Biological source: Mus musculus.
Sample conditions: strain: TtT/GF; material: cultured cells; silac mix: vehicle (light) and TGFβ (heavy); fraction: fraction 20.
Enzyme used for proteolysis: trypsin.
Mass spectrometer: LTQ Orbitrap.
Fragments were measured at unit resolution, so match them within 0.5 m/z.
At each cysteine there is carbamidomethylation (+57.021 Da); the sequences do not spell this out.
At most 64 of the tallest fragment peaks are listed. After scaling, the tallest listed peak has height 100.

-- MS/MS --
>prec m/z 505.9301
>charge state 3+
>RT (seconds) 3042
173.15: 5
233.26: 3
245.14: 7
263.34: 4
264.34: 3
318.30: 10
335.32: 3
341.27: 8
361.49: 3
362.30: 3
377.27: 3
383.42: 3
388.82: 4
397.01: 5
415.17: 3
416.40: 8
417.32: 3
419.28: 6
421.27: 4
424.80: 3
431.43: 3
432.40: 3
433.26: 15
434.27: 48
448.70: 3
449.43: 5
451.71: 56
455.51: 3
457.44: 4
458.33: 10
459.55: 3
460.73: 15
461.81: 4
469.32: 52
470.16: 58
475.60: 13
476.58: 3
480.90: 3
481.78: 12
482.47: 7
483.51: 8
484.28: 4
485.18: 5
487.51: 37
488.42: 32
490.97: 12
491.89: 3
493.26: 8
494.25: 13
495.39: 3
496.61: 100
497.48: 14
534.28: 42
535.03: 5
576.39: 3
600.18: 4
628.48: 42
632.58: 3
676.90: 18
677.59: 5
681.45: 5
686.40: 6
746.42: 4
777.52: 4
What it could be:
1. YPGMPAFAPDK(+6)PGR(+6), 0.99
PTMs: a heavy SILAC label on K11 and a heavy SILAC label on R14 | Monoisotopic mass: 1514.7743 Da | Bond coverage: 6 of 13 | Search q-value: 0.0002 | Stretches of unproven order: G3-M4, P5-A8, P9-D10, P12-R14
Identified fragments: 335.32: y3, 451.71: y13+++, 469.32: y4, 534.28: y10++, 628.48: y12++, 676.90: y13++, 681.45: y6